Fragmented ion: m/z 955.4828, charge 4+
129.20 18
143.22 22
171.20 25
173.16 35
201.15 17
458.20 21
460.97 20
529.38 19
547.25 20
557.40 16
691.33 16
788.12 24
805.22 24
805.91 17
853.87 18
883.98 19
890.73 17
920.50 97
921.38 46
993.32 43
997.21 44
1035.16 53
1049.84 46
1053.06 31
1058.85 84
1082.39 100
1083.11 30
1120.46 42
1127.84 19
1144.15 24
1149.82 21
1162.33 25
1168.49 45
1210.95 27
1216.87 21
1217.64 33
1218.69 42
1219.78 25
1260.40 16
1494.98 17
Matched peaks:
y10	920.50
y10(2+)	460.97
y18(2+)	890.73
y25(2+)	1260.40
y30(2+)	1494.98
y30(3+)	997.21
y31(3+) +N	1035.16
y32(3+) +A	1058.85
y33(3+) +A	1082.39
b2 +VA	171.20
y1-H2O	129.20
y23-H2O(2+)	1144.15
b6-H2O	557.40
a2	143.22
a6	547.25
y24(2+) or y37-H2O(3+)	1210.95
y10 M+1	921.38
ID: VAFGSLAANGPTTLVDKVSNPKTN(deam)GDSQQPSSSGLASSK (unlikely, 25%) or VAFGSLAAN(deam)GPTTLVDKVSNPKTNGDSQQPSSSGLASSK (unlikely, 10%) or VAFGSLAANGPTTLVDKVSNPKTNGDSQQ(deam)PSSSGLASSK (unlikely, 10%)
The fragments leave the site open.

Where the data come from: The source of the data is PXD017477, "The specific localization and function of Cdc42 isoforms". Biological source: Homo sapiens. The study asks whether the two splice isoforms of CDC42, the ubiquitous (CDC42u) and the brain isoform (CDC42b), bind different partners. GFP-tagged constitutively active forms of each isoform, and a GFP-only control, were expressed in HEK cells and pulled down with GFP-Trap beads. Co-precipitated proteins were identified by LC-MS/MS with 4 replicates per condition. GFP-Trap pull-down from transfected HEK cell lysates, on-bead trypsin/LysC digestion, C18 StageTip desalting; nanoLC C18 50 cm, 100 min gradient, Orbitrap Fusion with HCD and ion-trap MS/MS; Sequest HT/Proteome Discoverer search results (.msf). Protease for the digest: trypsin. Tandem mass spectra were obtained on Orbitrap Fusion by means of HCD fragmentation. Fragment m/z values are accurate only to about 0.5.